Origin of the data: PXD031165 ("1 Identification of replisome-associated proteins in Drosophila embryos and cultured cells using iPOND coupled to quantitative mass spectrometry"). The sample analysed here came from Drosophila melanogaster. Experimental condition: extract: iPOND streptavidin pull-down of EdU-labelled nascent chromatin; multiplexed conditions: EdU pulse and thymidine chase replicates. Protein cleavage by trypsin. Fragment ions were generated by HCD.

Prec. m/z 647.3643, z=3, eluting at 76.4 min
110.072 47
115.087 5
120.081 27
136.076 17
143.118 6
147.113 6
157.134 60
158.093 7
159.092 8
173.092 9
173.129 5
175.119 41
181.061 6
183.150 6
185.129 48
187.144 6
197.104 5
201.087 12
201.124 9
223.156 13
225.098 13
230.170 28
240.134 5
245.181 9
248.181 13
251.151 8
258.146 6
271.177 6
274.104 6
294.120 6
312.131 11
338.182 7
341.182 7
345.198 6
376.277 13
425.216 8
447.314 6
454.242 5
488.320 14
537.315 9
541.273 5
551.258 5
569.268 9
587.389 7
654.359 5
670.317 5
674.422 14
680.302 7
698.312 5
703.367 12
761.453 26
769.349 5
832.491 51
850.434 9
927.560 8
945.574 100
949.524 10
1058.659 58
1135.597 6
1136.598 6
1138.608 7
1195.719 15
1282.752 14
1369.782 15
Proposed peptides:
1. LAESGLSSHILASSVSLLR (prob. 99%)
Mods: none
Calculated mass: 1939.0738 Da
Explained intensity: 70%
Bonds covered: 12 of 18
Protein: GH08712p (Snr1, Q24090)
Position in protein: 59-77
Protein's organism: Drosophila melanogaster
Order not shown by the fragments: L1-A2, E3-L6, S16-L18
Fragment annotation: 945.574 is y_9; 157.134 is a_2; 1058.659 is y_10; 832.491 is y_8; 185.129 is b_2; 110.072 is imm H; 175.119 is y_1; 761.453 is y_7; 1195.719 is y_11; 1369.782 is y_13; 674.422 is y_6; 488.320 is y_4; 1282.752 is y_12; 223.156 is int. HI-CO; 225.098 is int. SH; 201.087 is int. AE; 312.131 is int. SSH; 173.092 is int. AE-CO; 201.124 is int. LS; 425.216 is int. LSSH; 251.151 is int. HI; 927.560 is y_9-H2O; 158.093 is y_1-NH3; 338.182 is int. SHI; 587.389 is y_5; 258.146 is int. SGL; 294.120 is int. SSH-H2O; 274.104 is int. ESG; 271.177 is y_2-NH3; 197.104 is int. SH-CO; 240.134 is int. SGL-H2O; 173.129 is int. LS-CO